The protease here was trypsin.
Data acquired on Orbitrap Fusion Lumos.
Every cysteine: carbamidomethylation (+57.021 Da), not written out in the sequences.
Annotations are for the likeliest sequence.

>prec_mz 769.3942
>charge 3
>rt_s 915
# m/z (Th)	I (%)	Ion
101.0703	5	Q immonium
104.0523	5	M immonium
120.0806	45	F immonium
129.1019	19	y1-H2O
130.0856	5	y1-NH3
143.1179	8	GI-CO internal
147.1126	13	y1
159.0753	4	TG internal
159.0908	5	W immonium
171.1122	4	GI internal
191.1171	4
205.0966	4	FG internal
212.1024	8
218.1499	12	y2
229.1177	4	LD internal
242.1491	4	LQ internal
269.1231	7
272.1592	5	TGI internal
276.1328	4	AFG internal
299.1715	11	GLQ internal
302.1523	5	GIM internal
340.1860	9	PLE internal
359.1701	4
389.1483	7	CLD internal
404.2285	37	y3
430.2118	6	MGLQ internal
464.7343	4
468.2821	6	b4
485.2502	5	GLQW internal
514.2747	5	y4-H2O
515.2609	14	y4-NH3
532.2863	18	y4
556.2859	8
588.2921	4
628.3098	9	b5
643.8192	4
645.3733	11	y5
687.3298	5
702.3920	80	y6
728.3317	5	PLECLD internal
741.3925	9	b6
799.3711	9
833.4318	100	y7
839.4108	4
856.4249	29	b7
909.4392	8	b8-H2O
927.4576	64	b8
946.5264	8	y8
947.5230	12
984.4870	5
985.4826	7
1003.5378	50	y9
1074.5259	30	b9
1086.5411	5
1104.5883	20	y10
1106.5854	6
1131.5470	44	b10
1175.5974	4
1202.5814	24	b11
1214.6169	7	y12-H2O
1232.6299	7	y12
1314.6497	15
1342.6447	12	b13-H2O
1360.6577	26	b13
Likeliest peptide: KPLECLDAFGATGIMGLQWAK (almost certain, 99%)
PTMs: only the fixed ones
Monoisotopic mass: 2305.1599 Da
Error: +0.4 ppm
Explained intensity: 88%
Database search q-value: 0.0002
Residues whose order the peaks leave open: K1-E4